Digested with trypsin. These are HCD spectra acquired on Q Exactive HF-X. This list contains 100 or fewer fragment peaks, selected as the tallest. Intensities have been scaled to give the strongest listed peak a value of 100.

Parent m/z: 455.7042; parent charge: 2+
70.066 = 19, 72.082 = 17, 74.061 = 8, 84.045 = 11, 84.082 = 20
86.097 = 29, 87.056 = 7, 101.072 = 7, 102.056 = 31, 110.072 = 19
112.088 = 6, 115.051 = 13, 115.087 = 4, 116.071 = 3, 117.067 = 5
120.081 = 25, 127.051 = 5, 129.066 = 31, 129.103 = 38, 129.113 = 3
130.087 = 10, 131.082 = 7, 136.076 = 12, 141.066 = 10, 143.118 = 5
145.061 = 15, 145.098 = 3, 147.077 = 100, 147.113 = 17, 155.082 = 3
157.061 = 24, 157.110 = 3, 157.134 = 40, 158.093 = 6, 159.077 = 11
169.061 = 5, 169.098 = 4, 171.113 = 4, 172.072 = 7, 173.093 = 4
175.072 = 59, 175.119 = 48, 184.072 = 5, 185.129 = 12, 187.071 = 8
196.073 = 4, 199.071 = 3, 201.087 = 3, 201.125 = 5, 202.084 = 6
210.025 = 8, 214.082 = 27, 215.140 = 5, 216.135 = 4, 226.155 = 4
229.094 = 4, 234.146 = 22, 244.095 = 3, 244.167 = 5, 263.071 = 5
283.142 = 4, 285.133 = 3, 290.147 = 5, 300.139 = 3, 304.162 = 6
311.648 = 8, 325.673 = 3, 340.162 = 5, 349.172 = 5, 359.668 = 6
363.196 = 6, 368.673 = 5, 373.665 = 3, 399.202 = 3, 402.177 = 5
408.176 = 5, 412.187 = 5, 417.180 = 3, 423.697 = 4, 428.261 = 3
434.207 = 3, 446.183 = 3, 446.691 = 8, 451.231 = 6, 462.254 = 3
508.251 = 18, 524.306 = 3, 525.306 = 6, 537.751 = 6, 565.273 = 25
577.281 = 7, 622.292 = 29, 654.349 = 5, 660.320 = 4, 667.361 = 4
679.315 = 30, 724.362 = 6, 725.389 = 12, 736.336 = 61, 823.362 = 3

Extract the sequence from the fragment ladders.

For precursor m/z 455.7042 and charge 2+: neutral mass 909.394 Da.

y ions read from the C-terminal end; the starting point is water plus a proton (19.018):
y1 175.119: +156.101 = R
y2 304.162: +129.043 = E
y3 451.231: +147.069 = F
y4 508.251: +57.020 = G
y5 565.273: +57.022 = G
y6 622.292: +57.019 = G
y7 679.315: +57.023 = G
y8 736.336: +57.021 = G
y9 823.362: +87.026 = S
Last y -> MH+ (whole peptide): 87.04 = S

The match is SSGGGGGFER (calculated mass 909.394 Da).

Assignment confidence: very strong, 99%
Fragment ions:
| m/z | ion |
|---|---|
| 84.05 | immonium E-H2O |
| 87.06 | internal GG-CO |
| 102.06 | immonium E |
| 112.09 | immonium R-NH3 |
| 115.05 | internal GG |
| 117.07 | internal SG-CO |
| 120.08 | immonium F |
| 127.05 | internal SG-H2O |
| 129.11 | immonium R |
| 145.06 | internal SG |
| 147.08 | a_2 |
| 157.06 | b_2-H2O |
| 157.11 | y_1-H2O |
| 158.09 | y_1-NH3 |
| 172.07 | internal GGG |
| 175.07 | b_2 |
| 175.12 | y_1 |
| 184.07 | internal SGG-H2O |
| 202.08 | internal SGG |
| 214.08 | b_3-H2O |
| 229.09 | internal GGGG |
| 283.14 | y_5++ |
| 304.16 | y_2 |
| 311.65 | y_6++ |
| 340.16 | y_7++ |
| 359.67 | y_8-H2O++ |
| 368.67 | y_8++ |
| 412.19 | y_9++ |
| 434.21 | y_3-NH3 |
| 451.23 | y_3 |
| 508.25 | y_4 |
| 565.27 | y_5 |
| 622.29 | y_6 |
| 679.32 | y_7 |
| 736.34 | y_8 |
| 823.36 | y_9 |